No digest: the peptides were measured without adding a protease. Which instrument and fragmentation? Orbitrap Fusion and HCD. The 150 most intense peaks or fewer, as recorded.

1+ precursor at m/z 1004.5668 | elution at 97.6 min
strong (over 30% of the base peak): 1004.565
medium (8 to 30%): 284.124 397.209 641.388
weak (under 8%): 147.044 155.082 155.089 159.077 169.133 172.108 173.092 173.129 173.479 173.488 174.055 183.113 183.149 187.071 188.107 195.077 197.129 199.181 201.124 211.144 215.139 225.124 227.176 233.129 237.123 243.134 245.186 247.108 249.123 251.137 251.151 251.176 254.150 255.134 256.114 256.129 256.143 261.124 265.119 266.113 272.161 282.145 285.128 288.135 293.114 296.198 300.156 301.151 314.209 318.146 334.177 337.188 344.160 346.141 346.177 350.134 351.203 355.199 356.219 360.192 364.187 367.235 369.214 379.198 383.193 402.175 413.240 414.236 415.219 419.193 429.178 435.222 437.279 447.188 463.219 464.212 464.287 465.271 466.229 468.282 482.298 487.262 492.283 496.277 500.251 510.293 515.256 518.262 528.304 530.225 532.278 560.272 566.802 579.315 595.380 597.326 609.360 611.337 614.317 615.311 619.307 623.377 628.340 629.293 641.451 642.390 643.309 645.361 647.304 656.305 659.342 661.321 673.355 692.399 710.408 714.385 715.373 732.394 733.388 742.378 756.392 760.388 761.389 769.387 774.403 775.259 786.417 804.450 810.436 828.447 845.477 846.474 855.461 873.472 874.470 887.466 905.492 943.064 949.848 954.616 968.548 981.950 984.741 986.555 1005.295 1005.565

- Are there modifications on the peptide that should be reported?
  No modifications to list.

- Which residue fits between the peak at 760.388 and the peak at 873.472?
  The spacing comes out at 113.084. That corresponds to leucine or isoleucine (L/I), residue mass 113.084.

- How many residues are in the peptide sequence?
  Its length is 9 residues.

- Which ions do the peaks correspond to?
  - 173.13: a2
- 201.12: b2
- 227.18: y2-H2O
- 245.19: y2
- 266.11: internal PGE-H2O
- 282.15: internal GEL-H2O
- 284.12: internal PGE
- 285.13: internal PGE M+1
- 300.16: internal GEL
- 318.15: internal YPG
- 356.22: internal ELL
- 364.19: b3
- 397.21: internal PGEL
- 413.24: internal GELL
- 419.19: internal TYPG
- 447.19: internal YPGE
- 500.25: b5-H2O
- 510.29: internal PGELL
- 518.26: b5
- 619.31: a6
- 623.38: y6-H2O
- 629.29: b6-H2O
- 641.39: y6
- 642.39: y6 M+1
- 647.30: b6
- 732.39: a7
- 742.38: b7-H2O
- 760.39: b7
- 761.39: b7 M+1
- 804.45: y7
- 845.48: a8
- 846.47: a8 M+1
- 855.46: b8-H2O
- 873.47: b8
- 874.47: b8 M+1
- 905.49: y8
- 986.56: parent-H2O
- 1004.57: parent
- 1005.57: parent M+1

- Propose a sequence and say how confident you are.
  VTYPGELLL, high, 99%

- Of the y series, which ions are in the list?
  y2, y6, y7 and y8.

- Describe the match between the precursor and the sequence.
  The theoretical m/z is 1004.5663, which gives an error of +0.5 ppm.

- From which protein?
  Costars family protein ABRACL (ABRACL, Q9P1F3), residues 59 to 67.

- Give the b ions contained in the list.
  b2, b3, b5, b6, b7 and b8.